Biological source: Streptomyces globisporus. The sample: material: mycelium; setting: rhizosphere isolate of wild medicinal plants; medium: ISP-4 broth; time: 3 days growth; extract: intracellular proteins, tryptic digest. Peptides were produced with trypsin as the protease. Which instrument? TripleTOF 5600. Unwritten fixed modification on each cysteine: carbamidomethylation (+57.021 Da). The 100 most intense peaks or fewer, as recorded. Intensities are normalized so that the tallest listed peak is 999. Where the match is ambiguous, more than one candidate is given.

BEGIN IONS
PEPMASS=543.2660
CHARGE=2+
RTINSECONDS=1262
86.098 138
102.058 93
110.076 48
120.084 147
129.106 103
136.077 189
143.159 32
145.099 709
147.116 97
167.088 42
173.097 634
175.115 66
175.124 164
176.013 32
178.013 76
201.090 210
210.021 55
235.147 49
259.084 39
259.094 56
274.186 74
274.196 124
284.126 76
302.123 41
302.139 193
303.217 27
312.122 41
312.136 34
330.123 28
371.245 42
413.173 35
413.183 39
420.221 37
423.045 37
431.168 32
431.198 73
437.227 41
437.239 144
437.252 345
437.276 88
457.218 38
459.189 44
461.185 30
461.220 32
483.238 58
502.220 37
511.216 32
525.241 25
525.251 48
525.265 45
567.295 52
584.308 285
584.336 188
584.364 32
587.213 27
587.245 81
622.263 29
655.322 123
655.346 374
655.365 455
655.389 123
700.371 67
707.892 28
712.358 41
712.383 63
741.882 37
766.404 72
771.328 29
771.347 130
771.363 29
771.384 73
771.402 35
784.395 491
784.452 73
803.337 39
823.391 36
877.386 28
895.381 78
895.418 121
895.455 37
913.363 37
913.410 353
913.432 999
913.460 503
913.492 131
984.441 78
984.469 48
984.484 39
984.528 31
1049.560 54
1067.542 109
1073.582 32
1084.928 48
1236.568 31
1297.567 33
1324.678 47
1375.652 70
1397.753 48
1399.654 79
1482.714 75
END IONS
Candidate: TAEEAFYVR [almost certain]
Calculated monoisotopic mass: 1084.5189 Da | Error: -1.4 ppm | Share of listed intensity explained: 38% | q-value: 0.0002 | Observed mass: 1084.517 Da
Peak annotations: y7 at 913.432; a2 at 145.099; y6 at 784.395; y5 at 655.365; y3 at 437.252; y4 at 584.308; b3 at 302.139; imm(Y) at 136.077; y7-H2O at 895.418; b3-H2O at 284.126; y2 at 274.186; y4-NH3 at 567.295; y8 at 984.484; y7^2 at 457.218; y3-NH3 at 420.221; b5 at 502.220; b4-H2O at 413.173; internal EAFY at 511.216